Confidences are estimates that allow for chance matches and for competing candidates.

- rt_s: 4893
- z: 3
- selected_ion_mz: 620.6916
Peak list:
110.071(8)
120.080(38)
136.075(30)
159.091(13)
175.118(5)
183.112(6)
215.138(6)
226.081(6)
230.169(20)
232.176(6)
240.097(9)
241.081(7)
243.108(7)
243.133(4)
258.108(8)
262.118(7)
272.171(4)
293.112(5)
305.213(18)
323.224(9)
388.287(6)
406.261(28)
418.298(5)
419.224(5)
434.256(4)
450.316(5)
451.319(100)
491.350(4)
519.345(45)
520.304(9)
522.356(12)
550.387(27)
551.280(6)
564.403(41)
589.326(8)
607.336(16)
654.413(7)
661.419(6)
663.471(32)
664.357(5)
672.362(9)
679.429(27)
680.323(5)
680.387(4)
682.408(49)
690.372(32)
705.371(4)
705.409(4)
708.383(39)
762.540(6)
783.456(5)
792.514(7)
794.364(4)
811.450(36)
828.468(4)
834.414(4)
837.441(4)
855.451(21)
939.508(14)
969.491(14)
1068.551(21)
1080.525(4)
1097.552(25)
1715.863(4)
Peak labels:
mz,ion
451.319,y1
682.408,b3
519.345,b2
811.450,b4
136.075,immonium Y
406.261,b1
550.387,y2
679.429,y3
1068.551,b6
305.213,intact tag
939.508,b5
240.097,int EQ-H2O
258.108,int EQ
792.514,y4
654.413,a3
215.138,int EI-CO
661.419,y3-H2O
783.456,a4
293.112,int YE
243.133,int EI
491.350,a2
Matches: {"[+304.2071]-TLYEQEIEVK[+304.2071]": "firm"}
Modified residues: a TMTpro tag on the N-terminus and a TMTpro tag on K10 | Elemental formula: C72[13C]14H140N14[15N]4O26 | Share of listed intensity explained: 49% | From protein: Procollagen galactosyltransferase 2 (Colgalt2, Q6NVG7) | Protein positions: 361-370 | Protein's organism: Mus musculus
Looks chimeric with: [+304.2071]-TNSTFNQVVLK[+304.2071] (3+), giving b2 520.304, y2 564.403, b3 607.336, y3 663.471, b4 708.383, y4 762.540, b5 855.451, b6 969.491, b7 1097.552

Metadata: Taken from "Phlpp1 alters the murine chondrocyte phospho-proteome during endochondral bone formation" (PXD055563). Source species: Mus musculus. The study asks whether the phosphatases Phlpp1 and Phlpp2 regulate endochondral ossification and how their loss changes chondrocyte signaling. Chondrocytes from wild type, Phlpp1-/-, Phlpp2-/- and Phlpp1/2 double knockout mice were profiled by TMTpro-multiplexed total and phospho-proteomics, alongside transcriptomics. The sample: material: chondrocytes; extract: total protein (unenriched); fraction: 11. The protein sample was treated with trypsin for digestion. Spectrometer: Orbitrap Fusion Lumos.